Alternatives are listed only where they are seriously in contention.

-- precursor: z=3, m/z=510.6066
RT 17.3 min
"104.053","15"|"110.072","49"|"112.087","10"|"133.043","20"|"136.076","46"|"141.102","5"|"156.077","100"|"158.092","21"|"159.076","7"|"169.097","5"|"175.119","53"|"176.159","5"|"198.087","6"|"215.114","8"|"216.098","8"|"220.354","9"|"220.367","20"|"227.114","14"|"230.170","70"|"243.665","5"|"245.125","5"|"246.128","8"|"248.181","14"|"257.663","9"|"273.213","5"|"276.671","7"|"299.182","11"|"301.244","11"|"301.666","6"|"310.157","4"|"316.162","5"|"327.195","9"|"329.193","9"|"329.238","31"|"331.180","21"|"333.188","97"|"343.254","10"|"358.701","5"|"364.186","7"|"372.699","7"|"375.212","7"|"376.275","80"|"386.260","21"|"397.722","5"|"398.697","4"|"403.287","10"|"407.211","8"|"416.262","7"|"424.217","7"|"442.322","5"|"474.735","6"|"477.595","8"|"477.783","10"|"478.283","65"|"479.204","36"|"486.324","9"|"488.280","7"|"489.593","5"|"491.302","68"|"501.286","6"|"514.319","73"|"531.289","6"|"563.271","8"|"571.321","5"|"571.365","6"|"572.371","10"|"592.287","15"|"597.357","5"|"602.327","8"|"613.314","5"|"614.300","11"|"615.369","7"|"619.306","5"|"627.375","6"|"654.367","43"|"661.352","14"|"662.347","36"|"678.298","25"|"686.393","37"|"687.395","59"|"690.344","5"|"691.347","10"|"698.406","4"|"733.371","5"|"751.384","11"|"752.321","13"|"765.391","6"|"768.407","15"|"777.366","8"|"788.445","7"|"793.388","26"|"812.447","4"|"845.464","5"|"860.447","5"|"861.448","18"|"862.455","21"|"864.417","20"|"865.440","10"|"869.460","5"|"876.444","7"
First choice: (+229.16)-VGQM(+15.99)TNYDK(+229.16) (0.99)
Mass error: +1.2 ppm
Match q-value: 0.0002
Protein: DNA-directed RNA polymerase subunit alpha (rpoA, A0A6P1ZEJ3)
Residues: 199-207
Precursor neutral mass: 1528.798 Da
Order not fixed by the main ion series: none
Peak labels: imm(M) = 104.053 | imm(Y) = 136.076 | tag ion = 230.170 | a1 = 301.244 | b1 = 329.238 | y1 = 376.275 | b2 = 386.260 | a3 = 486.324 | y2 = 491.302 | b3 = 514.319 | y8-H2O^2+ = 592.287 | b4-CH4SO = 597.357 | y3 = 654.367 | b4 = 661.352 | b5-CH4SO = 698.406 | y4-NH3 = 751.384 | y4 = 768.407 | b6-CH4SO = 812.447 | y5 = 869.460 | b6 = 876.444
Probable co-eluting peptide: (+229.16)-VLEDTGR, 2+, precursor 509.79. Ions: y1 = 175.119 | y3 = 333.188 | b2 = 442.322 | b3 = 571.365 | b4 = 686.393 | y6 = 690.344

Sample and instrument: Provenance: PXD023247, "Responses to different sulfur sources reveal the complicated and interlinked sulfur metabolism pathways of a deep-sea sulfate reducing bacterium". Sample origin: Oceanidesulfovibrio marinus. Experimental condition: run type: fraction series; strain: CS1; material: cells. The protease here was trypsin. Setup: Q Exactive Plus, HCD.